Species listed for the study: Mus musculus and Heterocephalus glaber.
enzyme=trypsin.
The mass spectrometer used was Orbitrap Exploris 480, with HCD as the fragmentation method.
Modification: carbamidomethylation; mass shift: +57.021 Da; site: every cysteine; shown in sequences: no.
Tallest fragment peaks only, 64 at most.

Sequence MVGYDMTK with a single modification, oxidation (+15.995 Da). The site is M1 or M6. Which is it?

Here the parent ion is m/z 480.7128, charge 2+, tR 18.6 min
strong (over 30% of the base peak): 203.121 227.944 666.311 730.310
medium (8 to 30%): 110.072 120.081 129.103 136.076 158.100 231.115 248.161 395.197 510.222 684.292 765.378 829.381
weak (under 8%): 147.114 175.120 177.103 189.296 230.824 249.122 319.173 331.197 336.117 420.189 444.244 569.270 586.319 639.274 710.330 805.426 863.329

The modification lies on M6, hence MVGYDM(ox)TK. The assignment to M6 agrees with b2 at 231.115, y6 at 730.310 and y7 at 829.381, while the assignment to M1 does not.

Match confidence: 99%
Fragment annotation: y1-H2O 129.103 | Imm-Y 136.076 | y1 147.114 | a2 203.121 | b2 231.115 | y2 248.161 | y3-CH4SO 331.197 | y3 395.197 | y4 510.222 | y6-CH4SO 666.311 | y6 730.310 | y7-CH4SO 765.378 | y7 829.381